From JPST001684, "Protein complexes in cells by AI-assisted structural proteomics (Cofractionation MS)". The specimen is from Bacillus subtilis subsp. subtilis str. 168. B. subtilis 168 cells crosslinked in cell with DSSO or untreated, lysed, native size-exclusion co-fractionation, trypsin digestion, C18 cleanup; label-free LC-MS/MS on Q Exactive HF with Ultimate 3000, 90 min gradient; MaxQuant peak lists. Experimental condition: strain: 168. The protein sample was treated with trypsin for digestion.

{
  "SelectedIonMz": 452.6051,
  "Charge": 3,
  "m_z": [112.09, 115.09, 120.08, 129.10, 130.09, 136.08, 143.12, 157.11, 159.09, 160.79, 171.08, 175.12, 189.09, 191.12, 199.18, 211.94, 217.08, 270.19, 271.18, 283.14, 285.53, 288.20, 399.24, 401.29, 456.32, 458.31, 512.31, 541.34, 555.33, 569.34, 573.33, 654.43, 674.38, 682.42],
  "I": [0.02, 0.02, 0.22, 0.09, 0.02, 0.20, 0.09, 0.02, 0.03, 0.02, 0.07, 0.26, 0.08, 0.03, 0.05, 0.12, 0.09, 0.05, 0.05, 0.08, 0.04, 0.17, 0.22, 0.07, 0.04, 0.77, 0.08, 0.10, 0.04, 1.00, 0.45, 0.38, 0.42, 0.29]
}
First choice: RLELGITDGLIR
Reliability: almost certain, 99%
Lower-ranked matches: none in contention
Molecular formula: C59H106N18O18; Mass error: +0.2 ppm; Explained intensity: 80%; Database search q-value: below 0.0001; Protein: Cystathionine gamma-lyase (mccB, O05394); Protein's organism: Bacillus subtilis; Residues the ladder does not order: R1-L2
Peak assignments:
R-NH3 immonium 112.09
y1-H2O 157.11
y1 175.12
internal TD-CO 189.09
internal TD 217.08
b2 270.19
y2-NH3 271.18
y2 288.20
b3 399.24
y3 401.29
y4 458.31
b4 512.31
a5 541.34
y5-H2O 555.33
b5 569.34
y5 573.33
a6 654.43
y6 674.38
b6 682.42